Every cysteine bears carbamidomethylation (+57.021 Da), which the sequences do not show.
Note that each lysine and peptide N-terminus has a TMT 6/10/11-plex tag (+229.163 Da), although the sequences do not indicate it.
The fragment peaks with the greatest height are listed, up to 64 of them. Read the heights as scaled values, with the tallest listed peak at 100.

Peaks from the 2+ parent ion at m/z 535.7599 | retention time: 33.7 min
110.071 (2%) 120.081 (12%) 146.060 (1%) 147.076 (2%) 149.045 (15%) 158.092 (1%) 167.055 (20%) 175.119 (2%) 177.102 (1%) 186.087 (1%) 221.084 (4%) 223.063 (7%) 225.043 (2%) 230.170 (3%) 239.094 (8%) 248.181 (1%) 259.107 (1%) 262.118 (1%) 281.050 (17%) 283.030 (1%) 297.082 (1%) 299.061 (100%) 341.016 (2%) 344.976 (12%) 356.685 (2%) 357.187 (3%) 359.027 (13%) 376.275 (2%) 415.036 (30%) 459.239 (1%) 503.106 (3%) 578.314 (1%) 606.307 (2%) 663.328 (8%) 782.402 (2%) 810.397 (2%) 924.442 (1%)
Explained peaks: 147.076 = y2 +AG, 459.239 = b3 +GDG, 606.307 = b4 +F, 663.328 = b5 +G, 810.397 = b6 +F, 924.442 = b7 +N, 578.314 = a4, 782.402 = a6, 120.081 = immonium F, 230.170 = whole tag
Candidates, best first:
1. GDGFGFNAG: 80%
Measured neutral mass: 1069.505 Da

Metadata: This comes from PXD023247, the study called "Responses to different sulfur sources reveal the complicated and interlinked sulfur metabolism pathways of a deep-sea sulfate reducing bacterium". Sample species: Oceanidesulfovibrio marinus. Conditions of this sample: run type: fraction series; strain: CS1; material: cells. enzyme=trypsin. Recorded with HCD fragmentation (instrument: Q Exactive Plus).